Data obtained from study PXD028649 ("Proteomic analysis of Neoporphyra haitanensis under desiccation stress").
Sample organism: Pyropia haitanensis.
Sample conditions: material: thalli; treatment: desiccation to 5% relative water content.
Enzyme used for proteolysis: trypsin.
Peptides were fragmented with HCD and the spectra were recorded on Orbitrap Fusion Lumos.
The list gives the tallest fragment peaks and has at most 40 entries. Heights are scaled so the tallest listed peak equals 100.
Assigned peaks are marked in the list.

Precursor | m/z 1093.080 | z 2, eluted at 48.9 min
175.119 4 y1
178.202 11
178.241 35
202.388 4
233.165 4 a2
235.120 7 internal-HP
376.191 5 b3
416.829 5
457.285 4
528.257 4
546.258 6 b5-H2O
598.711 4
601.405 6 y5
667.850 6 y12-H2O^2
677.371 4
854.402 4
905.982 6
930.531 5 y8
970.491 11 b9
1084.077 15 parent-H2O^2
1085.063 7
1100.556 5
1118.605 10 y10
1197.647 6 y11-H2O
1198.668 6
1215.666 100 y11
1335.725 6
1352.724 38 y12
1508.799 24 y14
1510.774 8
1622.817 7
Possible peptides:
- LFDSTIGVHPTSAEELVTLR - high
Elemental formula: C97H157N25O32; Explained intensity: 67%; Backbone bonds with an ion: 8 of 19